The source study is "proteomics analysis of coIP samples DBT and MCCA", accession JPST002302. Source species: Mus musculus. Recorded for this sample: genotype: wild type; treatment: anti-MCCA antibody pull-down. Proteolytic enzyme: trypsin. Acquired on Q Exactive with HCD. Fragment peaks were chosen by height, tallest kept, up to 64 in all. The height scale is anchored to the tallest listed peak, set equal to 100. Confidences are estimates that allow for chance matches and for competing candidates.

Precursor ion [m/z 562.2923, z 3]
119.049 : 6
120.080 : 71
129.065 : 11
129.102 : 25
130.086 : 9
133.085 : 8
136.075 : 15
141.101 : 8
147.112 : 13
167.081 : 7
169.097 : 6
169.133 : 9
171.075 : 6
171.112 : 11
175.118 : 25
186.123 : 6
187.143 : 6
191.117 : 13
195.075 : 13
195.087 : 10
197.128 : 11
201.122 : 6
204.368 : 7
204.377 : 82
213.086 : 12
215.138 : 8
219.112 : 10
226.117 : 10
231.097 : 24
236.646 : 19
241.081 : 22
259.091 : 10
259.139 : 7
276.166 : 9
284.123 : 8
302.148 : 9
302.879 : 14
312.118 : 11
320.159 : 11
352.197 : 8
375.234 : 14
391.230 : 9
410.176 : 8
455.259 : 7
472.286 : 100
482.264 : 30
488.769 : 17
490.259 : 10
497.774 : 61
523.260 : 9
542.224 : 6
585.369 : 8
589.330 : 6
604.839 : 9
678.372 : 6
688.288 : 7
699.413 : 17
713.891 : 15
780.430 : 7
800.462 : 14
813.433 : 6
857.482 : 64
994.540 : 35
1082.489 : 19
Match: EEAFTIHGTNLPVTR (prob. 99%)
Calculated monoisotopic mass: 1683.8580 Da | Precursor mass error: -1.8 ppm | Matched intensity: 65% | Bond coverage: 12 of 14 | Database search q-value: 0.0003 | Source protein: Laminin subunit alpha-2 (Lama2, Q60675) | Position in protein: 653-667 | Species: Mus musculus | Precursor neutral mass: 1683.855 Da
Peak labels:
* 120.080 = F immonium
* 169.133 = PV-CO internal
* 175.118 = y1
* 187.143 = TI-CO internal
* 191.117 = AF-CO internal
* 195.087 = HG internal
* 197.128 = PV internal
* 201.122 = VT internal
* 215.138 = TI internal
* 219.112 = AF internal
* 231.097 = a2
* 236.646 = y4^2
* 241.081 = b2-H2O
* 259.091 = b2
* 259.139 = y2-NH3
* 276.166 = y2
* 302.148 = AFT-H2O internal
* 312.118 = b3-H2O
* 320.159 = AFT internal
* 352.197 = TIH internal
* 375.234 = y3
* 410.176 = HGTN internal
* 455.259 = y4-NH3
* 472.286 = y4
* 488.769 = y9-H2O^2
* 497.774 = y9^2
* 585.369 = y5
* 604.839 = y11^2
* 678.372 = y12^2
* 699.413 = y6
* 713.891 = y13^2
* 800.462 = y7
* 857.482 = y8
* 994.540 = y9
* 1082.489 = b10-H2O